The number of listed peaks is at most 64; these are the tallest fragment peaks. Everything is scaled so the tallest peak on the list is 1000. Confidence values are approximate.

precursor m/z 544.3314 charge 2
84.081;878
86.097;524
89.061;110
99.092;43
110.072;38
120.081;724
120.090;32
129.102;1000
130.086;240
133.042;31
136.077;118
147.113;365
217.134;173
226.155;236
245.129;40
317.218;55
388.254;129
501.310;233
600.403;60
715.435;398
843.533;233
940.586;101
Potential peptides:
#1 FPKDVLAGLK (99%)
PTMs: none
Elemental formula: C52H86N12O13
Theoretical neutral mass: 1086.6437 Da
Precursor error: +4.1 ppm
Bond coverage: 7 of 9
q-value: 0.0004
Precursor neutral mass: 1086.648 Da
Order not fixed by the main ion series: V5-L6, G8-L9
Fragment annotation: 84.081 [K-NH3 immonium]; 86.097 [L/I immonium]; 120.081 [F immonium]; 129.102 [y1-H2O]; 130.086 [y1-NH3]; 147.113 [y1]; 217.134 [a2]; 226.155 [internal PK]; 245.129 [b2]; 317.218 [y3]; 388.254 [y4]; 600.403 [y6]; 715.435 [y7]; 843.533 [y8]; 940.586 [y9]

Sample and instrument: The sample comes from Hemiscolopendra marginata. Experimental condition: material: whole venom; treatment: spiked with E. coli protein standards. Peptides were generated by digestion with trypsin. Instrument for these spectra: Q Exactive.